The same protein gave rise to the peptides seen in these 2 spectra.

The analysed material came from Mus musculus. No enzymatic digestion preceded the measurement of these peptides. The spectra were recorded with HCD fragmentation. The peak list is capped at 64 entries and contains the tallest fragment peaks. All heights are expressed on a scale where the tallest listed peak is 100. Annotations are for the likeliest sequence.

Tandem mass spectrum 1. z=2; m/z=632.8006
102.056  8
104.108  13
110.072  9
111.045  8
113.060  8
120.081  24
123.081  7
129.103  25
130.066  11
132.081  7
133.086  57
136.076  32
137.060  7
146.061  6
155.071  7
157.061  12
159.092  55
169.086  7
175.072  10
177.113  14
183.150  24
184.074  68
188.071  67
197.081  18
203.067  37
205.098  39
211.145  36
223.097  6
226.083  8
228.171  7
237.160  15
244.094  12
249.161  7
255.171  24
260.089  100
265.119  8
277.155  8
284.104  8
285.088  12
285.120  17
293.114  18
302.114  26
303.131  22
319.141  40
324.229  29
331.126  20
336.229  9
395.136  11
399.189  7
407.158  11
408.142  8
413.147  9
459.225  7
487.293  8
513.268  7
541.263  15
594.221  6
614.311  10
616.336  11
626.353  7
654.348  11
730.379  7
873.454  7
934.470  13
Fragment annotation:
205.098 → y1
319.141 → y2
934.470 → y7
203.067 → b2
260.089 → b3
331.126 → b4
541.263 → b6
654.348 → b7
302.114 → y2-NH3
594.221 → y4-NH3
175.072 → a2
303.131 → a4
513.268 → a6
626.353 → a7
244.094 → internal-DGA
324.229 → internal-PLL
407.158 → internal-YEN
487.293 → internal-PLLY
616.336 → internal-PLLYE
730.379 → internal-PLLYEN
102.056 → imm(E)
136.076 → imm(Y)
159.092 → imm(W)
Peptide call: SDGAPLLYENW (99%)

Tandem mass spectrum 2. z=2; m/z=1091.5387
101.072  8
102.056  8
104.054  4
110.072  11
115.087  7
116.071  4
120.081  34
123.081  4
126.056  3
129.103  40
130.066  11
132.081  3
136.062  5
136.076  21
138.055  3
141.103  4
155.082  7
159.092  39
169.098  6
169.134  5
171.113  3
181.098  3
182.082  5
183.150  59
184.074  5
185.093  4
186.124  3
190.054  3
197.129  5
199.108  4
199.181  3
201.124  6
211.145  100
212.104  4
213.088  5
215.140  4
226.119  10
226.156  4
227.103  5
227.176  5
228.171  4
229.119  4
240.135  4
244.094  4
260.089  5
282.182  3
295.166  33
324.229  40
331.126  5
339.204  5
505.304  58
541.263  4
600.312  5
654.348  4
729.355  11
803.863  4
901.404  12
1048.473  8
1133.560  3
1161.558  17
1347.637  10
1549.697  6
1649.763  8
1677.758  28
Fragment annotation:
182.082 → y1
295.166 → y2
505.304 → y4
600.312 → b5
729.355 → b6
901.404 → b8
1048.473 → b9
1161.558 → b10
1347.637 → b11
1549.697 → b13
803.863 → b14^2+
1677.758 → b15
1133.560 → a10
1649.763 → a15
226.119 → internal-GAP
244.094 → internal-DGA
260.089 → internal-SDG
282.182 → internal-APL
324.229 → internal-PLL
331.126 → internal-SDGA
339.204 → internal-GAPL
102.056 → imm(E)
120.081 → imm(F)
136.076 → imm(Y)
159.092 → imm(W)
Peptide call: NDRTIEGDFLWSDGAPLLY (99%)

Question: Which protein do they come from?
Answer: Brevican core protein (Bcan, Q61361).

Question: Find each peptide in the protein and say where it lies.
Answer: NDRTIEGDFLWSDGAPLLY (724-742), SDGAPLLYENW (735-745).

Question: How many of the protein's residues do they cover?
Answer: Out of 883 residues, 22; that is 2%.